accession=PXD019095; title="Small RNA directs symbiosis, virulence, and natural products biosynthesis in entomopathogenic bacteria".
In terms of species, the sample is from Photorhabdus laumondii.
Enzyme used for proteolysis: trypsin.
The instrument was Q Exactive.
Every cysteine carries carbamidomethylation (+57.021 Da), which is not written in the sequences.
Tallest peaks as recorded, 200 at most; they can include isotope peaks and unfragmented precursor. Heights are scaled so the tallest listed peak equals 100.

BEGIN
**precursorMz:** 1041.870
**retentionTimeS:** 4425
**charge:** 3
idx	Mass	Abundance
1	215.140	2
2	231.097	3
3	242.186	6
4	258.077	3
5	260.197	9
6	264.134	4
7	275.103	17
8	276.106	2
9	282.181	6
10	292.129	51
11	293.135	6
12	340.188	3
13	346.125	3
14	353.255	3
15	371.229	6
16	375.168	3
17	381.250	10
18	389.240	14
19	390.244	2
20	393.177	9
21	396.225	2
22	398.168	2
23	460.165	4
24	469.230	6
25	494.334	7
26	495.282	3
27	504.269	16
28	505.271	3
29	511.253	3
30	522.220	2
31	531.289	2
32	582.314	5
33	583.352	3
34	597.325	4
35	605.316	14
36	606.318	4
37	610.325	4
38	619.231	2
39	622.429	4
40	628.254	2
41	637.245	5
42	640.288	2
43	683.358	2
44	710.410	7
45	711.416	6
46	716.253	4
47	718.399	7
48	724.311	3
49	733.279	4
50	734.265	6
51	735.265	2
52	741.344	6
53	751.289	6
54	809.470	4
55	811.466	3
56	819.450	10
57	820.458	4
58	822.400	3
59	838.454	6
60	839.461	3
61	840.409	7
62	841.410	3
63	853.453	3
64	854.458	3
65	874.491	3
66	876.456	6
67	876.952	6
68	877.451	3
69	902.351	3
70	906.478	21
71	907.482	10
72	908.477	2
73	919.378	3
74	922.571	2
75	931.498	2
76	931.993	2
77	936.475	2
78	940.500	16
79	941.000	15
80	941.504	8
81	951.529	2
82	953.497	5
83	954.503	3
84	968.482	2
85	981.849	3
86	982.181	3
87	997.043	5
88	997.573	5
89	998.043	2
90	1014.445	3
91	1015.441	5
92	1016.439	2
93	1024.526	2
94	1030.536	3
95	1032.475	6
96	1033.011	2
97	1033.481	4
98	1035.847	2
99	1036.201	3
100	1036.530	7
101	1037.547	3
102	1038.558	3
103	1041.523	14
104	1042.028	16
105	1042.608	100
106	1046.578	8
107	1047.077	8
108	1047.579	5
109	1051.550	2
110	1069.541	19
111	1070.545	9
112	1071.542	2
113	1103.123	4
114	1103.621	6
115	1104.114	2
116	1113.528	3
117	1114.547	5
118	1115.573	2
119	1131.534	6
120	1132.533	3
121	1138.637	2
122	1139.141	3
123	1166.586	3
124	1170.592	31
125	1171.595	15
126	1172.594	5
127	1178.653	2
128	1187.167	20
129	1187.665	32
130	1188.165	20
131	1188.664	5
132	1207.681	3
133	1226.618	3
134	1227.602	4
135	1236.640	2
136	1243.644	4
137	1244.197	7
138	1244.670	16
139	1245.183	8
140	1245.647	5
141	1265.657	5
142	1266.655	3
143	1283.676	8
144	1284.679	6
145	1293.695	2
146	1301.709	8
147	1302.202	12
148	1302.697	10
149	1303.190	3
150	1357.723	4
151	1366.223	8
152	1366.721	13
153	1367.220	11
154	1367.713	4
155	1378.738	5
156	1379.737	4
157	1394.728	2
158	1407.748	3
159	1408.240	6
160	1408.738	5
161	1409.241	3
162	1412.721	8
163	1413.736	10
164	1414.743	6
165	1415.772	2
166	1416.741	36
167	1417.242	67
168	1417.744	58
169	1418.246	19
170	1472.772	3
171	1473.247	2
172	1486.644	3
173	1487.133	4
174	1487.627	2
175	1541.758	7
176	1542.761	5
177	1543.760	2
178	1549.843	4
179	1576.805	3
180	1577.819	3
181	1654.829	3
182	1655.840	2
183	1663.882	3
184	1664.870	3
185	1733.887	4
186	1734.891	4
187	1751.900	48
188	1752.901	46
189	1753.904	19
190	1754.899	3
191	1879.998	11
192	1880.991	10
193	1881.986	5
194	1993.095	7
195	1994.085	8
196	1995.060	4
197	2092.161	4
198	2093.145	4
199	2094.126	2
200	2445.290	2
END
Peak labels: 260.20 is y2 +LK; 389.24 is y3 +E; 504.27 is y4 +N[+0.9840]; 605.32 is y5 +T; 718.40 is y6 +L; 819.45 is y7 +T; 906.48 is y8 +S; 1069.54 is y9 +Y; 1170.59 is y10 +T; 1283.68 is y11 +I; 1412.72 is y12 +E; 1541.76 is y13 +E; 1654.83 is y14 +I; 1751.90 is y15 +P; 876.46 is y15++; 1880.00 is y16 +K; 940.50 is y16++; 1993.10 is y17 +I; 997.04 is y17++; 2092.16 is y18 +V; 1046.58 is y18++; 1103.12 is y19++ +L; 1138.64 is y20++ +A; 1187.17 is y21++ +P; 1244.20 is y22++ +N; 1301.71 is y23++ +D; 1366.22 is y24++ +E; 1416.74 is y25++ +T; 292.13 is b2 +YQ; 393.18 is b3 +T; 522.22 is b4 +E; 637.25 is b5 +D; 751.29 is b6 +N; 919.38 is b8 +PA; 1032.48 is b9 +L; 1131.53 is b10 +V; 242.19 is y2-H2O; 371.23 is y3-H2O; 1265.66 is y11-H2O; 1394.73 is y12-H2O; 1733.89 is y15-H2O; 931.50 is y16-H2O++; 1178.65 is y21-NH3++; 1357.72 is y24-NH3++; 1407.75 is y25-H2O++; 1408.24 is y25-NH3++; 275.10 is b2-NH3; 375.17 is b3-H2O; 619.23 is b5-H2O; 733.28 is b6-H2O; 734.27 is b6-NH3; 902.35 is b8-NH3; 1014.45 is b9-H2O; 1015.44 is b9-NH3; 1113.53 is b10-H2O; 1226.62 is b11-H2O; 1227.60 is b11-NH3; 264.13 is a2; 1036.20 is precursor-NH3+++; 215.14 is int IT; 231.10 is int TE; 282.18 is int PAL; 340.19 is int PIE; 346.13 is int TED; 381.25 is int PALV; 396.23 is int NPAL; 398.17 is int DNPA; 460.17 is int TEDN; 469.23 is int PIEE; 494.33 is int PALVI; 582.31 is int PIEEI; 622.43 is int PALVIK; 683.36 is int PIEEIT; 276.11 is b2-NH3 isotope; 293.14 is b2 isotope; 390.24 is y3 isotope; 505.27 is y4 isotope; 606.32 is y5 isotope; 735.27 is b6-NH3 isotope; 820.46 is y7 isotope; 876.95 is y15++ isotope; 877.45 is y15++ 2nd isotope; 907.48 is y8 isotope; 908.48 is y8 2nd isotope; 931.99 is y16-H2O++ isotope; 941.00 is y16++ isotope; 941.50 is y16++ 2nd isotope; 1016.44 is b9-NH3 isotope; 1033.48 is b9 isotope; 1036.53 is precursor-NH3+++ isotope; 1047.08 is y18++ isotope; 1047.58 is y18++ 2nd isotope; 1070.55 is y9 isotope; 1071.54 is y9 2nd isotope; 1103.62 is y19++ isotope; 1104.11 is y19++ 2nd isotope; 1132.53 is b10 isotope; 1139.14 is y20++ isotope; 1171.60 is y10 isotope; 1172.59 is y10 2nd isotope; 1187.67 is y21++ isotope; 1188.17 is y21++ 2nd isotope; 1188.66 is y21++ 3rd isotope; 1266.66 is y11-H2O isotope; 1284.68 is y11 isotope; 1302.20 is y23++ isotope; 1302.70 is y23++ 2nd isotope; 1303.19 is y23++ 3rd isotope; 1366.72 is y24++ isotope; 1367.22 is y24++ 2nd isotope; 1367.71 is y24++ 3rd isotope; 1408.74 is y25-NH3++ isotope; 1409.24 is y25-NH3++ 2nd isotope; 1413.74 is y12 isotope; 1414.74 is y12 2nd isotope; 1417.24 is y25++ isotope; 1417.74 is y25++ 2nd isotope; 1418.25 is y25++ 3rd isotope; 1542.76 is y13 isotope; 1543.76 is y13 2nd isotope; 1655.84 is y14 isotope; 1734.89 is y15-H2O isotope; 1752.90 is y15 isotope; 1753.90 is y15 2nd isotope; 1754.90 is y15 3rd isotope; 1880.99 is y16 isotope; 1881.99 is y16 2nd isotope; 1994.09 is y17 isotope; 1995.06 is y17 2nd isotope; 2093.15 is y18 isotope; 2094.13 is y18 2nd isotope
Rank 1: YQTEDNPALVIKPIEEITYSTLTN[+0.9840]ELK
Estimated confidence: 99%
Theoretical neutral mass: 3122.5911 Da
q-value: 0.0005
Taxon: Photorhabdus laumondii
Measured neutral mass: 3122.588 Da
Order not fixed by the main ion series: Y1-Q2, L26-K27